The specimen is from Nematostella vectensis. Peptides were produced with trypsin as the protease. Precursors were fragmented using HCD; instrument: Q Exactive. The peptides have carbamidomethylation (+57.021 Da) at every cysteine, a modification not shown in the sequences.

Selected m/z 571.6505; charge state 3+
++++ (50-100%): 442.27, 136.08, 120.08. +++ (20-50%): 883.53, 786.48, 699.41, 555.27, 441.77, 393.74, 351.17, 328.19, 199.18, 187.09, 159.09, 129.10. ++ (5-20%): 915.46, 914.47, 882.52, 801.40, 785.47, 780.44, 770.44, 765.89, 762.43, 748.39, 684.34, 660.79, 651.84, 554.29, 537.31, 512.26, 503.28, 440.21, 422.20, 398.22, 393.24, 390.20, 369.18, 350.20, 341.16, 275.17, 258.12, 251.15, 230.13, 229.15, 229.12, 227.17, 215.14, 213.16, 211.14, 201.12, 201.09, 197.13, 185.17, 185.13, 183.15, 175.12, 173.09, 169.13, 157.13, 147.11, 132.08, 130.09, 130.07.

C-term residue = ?
Lysine, K.

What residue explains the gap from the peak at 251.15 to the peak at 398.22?
The residue matching the gap of 147.07 is phenylalanine (F), residue mass 147.07.

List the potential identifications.
IHFPLATYAPVIGADK (confidence 0.99)

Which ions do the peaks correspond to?
- 136.08: imm. Y
- 120.08: imm. F
- 699.41: y7+
- 187.09: y4-NH3++
- 129.10: y1-H2O+
- 503.28: y5+
- 147.11: y1+
- 398.22: b3+
- 390.20: y4+
- 762.43: b7-H2O+
- 350.20: y7++
- 251.15: b2+
- 130.09: y1-NH3+
- 770.44: y8+
- 780.44: b7+

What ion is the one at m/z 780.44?
m/z 780.44, ion b7+, the first 7 residues (IHFPLAT), charge 1+.